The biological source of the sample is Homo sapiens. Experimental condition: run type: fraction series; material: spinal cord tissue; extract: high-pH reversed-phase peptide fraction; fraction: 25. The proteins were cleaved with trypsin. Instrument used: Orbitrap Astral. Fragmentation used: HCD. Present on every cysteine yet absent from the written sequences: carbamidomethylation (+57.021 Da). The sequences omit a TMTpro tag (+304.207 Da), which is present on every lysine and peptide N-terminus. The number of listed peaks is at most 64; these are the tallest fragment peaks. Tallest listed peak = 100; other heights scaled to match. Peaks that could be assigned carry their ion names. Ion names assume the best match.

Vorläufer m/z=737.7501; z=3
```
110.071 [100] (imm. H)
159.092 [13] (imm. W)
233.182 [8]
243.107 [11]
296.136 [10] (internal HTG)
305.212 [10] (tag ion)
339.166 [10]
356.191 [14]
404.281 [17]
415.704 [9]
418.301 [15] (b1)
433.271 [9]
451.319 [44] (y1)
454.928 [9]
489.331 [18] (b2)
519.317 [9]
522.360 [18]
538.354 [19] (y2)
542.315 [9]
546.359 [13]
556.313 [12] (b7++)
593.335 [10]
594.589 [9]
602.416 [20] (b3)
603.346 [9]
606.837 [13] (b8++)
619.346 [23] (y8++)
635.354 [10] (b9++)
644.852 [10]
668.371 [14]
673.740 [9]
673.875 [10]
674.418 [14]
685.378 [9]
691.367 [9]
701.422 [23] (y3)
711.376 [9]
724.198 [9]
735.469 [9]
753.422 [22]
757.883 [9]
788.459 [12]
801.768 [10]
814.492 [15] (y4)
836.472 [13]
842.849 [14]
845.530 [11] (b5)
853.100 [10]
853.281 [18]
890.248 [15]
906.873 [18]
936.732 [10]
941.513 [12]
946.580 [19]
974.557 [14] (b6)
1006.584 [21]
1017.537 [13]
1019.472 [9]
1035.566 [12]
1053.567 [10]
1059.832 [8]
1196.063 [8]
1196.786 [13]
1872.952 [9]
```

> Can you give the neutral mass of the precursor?
(m/z − 1.00728) × 3 = 2210.228 Da.

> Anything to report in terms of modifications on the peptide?
None to report.

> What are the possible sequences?
LALWGEHTGQLYSK 99%